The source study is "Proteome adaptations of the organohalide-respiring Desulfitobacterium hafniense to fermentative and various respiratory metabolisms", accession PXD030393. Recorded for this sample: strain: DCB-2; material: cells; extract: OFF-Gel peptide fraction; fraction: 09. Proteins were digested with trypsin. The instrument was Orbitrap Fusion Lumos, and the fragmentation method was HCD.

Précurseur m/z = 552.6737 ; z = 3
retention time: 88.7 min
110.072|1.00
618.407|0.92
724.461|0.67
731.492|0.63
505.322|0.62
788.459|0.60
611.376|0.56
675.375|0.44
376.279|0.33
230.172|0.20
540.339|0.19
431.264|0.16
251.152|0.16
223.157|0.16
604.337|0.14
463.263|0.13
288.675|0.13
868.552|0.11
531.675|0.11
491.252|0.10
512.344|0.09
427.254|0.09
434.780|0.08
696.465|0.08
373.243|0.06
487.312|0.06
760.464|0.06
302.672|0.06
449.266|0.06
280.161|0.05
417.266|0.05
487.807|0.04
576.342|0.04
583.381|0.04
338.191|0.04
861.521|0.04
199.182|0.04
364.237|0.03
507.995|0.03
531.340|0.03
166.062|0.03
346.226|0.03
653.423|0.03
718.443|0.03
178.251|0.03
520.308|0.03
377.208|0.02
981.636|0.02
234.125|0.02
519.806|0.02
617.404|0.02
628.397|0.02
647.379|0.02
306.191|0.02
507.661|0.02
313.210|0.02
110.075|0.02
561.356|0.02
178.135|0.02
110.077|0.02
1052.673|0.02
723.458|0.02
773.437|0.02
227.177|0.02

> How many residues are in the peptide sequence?
10 residues.

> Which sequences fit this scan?
[TMT6plex]-M[Oxidation]NIALHLIEK[TMT6plex]
Confidence: very strong, 99%

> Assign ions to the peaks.
110.072 is imm. H, 199.182 is internal-LI-CO, 223.157 is internal-LH-CO, 227.177 is internal-LI, 230.172 is tag ion, 251.152 is internal-LH, 364.237 is internal-LHL, 376.279 is y1, 377.208 is b1, 427.254 is b2-CH4SO, 434.780 is y5 2+, 463.263 is b6 2+, 487.312 is y2-H2O, 491.252 is b2, 505.322 is y2, 519.806 is b7 2+, 520.308 is b7 2+ iso1, 531.340 is p-CH4SO 3+, 540.339 is b3-CH4SO, 576.342 is b8 2+, 583.381 is y8 2+, 604.337 is b3, 611.376 is b4-CH4SO, 618.407 is y3, 647.379 is a4, 675.375 is b4, 724.461 is b5-CH4SO, 731.492 is y4, 760.464 is a5, 788.459 is b5, 861.521 is b6-CH4SO, 868.552 is y5, 981.636 is y6, 1052.673 is y7

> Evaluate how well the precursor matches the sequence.
Computed m/z 552.6688, giving +8.9 ppm error.

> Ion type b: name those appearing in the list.
b1, b2, b3, b4, b5, b6, b7 and b8.

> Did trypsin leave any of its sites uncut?
No missed cleavages.